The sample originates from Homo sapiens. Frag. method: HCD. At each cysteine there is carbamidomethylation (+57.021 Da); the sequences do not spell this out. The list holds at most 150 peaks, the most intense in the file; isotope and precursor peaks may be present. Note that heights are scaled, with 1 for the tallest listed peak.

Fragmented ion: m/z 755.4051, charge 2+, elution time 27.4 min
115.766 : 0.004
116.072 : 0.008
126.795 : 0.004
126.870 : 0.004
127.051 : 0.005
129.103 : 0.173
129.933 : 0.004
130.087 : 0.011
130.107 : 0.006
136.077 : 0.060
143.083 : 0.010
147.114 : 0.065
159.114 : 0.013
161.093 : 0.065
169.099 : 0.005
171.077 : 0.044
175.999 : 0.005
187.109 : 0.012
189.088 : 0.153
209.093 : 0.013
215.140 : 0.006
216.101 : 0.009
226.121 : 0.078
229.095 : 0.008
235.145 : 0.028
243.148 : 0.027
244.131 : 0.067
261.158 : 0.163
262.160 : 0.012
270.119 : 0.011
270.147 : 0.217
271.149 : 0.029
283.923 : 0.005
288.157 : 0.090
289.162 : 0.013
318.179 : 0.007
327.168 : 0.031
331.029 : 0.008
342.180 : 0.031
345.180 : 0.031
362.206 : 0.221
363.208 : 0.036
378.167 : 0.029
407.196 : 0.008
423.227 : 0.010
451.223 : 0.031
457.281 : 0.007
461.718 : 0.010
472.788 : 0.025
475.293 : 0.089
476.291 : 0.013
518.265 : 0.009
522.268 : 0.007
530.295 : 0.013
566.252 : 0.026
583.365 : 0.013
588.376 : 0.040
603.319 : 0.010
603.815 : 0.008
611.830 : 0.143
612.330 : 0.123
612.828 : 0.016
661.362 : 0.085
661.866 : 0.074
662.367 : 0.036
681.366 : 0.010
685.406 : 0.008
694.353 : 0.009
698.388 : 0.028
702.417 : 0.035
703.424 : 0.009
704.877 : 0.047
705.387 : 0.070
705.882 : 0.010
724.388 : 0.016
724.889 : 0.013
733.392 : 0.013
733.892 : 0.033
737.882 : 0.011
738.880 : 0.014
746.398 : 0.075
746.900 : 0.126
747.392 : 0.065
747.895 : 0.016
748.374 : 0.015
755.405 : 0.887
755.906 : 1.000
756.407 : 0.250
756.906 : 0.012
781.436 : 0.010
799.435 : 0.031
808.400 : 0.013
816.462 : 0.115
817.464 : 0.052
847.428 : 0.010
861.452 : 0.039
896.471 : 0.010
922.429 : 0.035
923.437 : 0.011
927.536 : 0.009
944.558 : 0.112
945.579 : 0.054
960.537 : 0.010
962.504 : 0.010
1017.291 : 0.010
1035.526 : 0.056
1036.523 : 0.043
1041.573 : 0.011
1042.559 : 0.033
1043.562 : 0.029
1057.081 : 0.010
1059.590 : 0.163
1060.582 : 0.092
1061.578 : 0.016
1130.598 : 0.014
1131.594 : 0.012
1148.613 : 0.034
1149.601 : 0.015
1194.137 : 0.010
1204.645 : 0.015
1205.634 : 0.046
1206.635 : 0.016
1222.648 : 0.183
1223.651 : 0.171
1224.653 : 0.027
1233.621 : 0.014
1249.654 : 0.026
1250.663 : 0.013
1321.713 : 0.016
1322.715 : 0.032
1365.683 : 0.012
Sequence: TSVYDKNNLLTNK
P(correct): 99%
Runners-up: none in contention
Mods: none
Error: +8.1 ppm
Explained intensity: 87%
Cleavages seen: 12 of 12
From protein: Guanine deaminase (GDA, Q9Y2T3)
Position in protein: 262-274
Measured neutral mass: 1508.796 Da
Stretches of unproven order: none
Labelled peaks:
* 147.11 = y(1)
* 261.16 = y(2)
* 362.21 = y(3)
* 475.29 = y(4)
* 588.38 = y(5)
* 702.42 = y(6)
* 816.46 = y(7)
* 944.56 = y(8)
* 472.79 = y(8)^2+
* 1059.59 = y(9)
* 530.30 = y(9)^2+
* 1222.65 = y(10)
* 611.83 = y(10)^2+
* 1321.71 = y(11)
* 661.36 = y(11)^2+
* 704.88 = y(12)^2+
* 189.09 = b(2)
* 288.16 = b(3)
* 451.22 = b(4)
* 566.25 = b(5)
* 694.35 = b(6)
* 808.40 = b(7)
* 922.43 = b(8)
* 461.72 = b(8)^2+
* 1035.53 = b(9)
* 518.27 = b(9)^2+
* 1148.61 = b(10)
* 1249.65 = b(11)
* 129.10 = y(1)-H2O
* 130.09 = y(1)-NH3
* 243.15 = y(2)-H2O
* 244.13 = y(2)-NH3
* 345.18 = y(3)-NH3
* 457.28 = y(4)-H2O
* 685.41 = y(6)-NH3
* 799.44 = y(7)-NH3
* 927.54 = y(8)-NH3
* 1041.57 = y(9)-H2O
* 1042.56 = y(9)-NH3
* 1204.65 = y(10)-H2O
* 1205.63 = y(10)-NH3
* 603.32 = y(10)-NH3^2+
* 171.08 = b(2)-H2O
* 270.15 = b(3)-H2O
* 1130.60 = b(10)-H2O
* 161.09 = a(2)
* 423.23 = a(4)
* 746.40 = p-H2O^2+
* 746.90 = p-NH3^2+
* 755.41 = p^2+
* 159.11 = SV-CO internal
* 169.10 = SV-H2O internal
* 187.11 = SV internal
* 215.14 = LT internal
* 216.10 = TN internal
* 229.10 = NN internal
* 342.18 = NNL internal
* 378.17 = VYD internal
* 407.20 = YDK internal
* 136.08 = Imm-Y
* 130.11 = y(1)-H2O M+1
* 262.16 = y(2) M+1
* 271.15 = b(3)-H2O M+1
* 289.16 = b(3) M+1
* 363.21 = y(3) M+1
* 476.29 = y(4) M+1
* 612.33 = y(10)^2+ M+1
* 612.83 = y(10)^2+ M+2
* 661.87 = y(11)^2+ M+1
* 662.37 = y(11)^2+ M+2
* 703.42 = y(6) M+1
* 755.91 = p^2+ M+1
* 756.41 = p^2+ M+2
* 756.91 = p^2+ M+3
* 817.46 = y(7) M+1
* 923.44 = b(8) M+1
* 1036.52 = b(9) M+1
* 1043.56 = y(9)-NH3 M+1
* 1131.59 = b(10)-H2O M+1
* 1206.64 = y(10)-NH3 M+1
* 1223.65 = y(10) M+1
* 1224.65 = y(10) M+2
* 1250.66 = b(11) M+1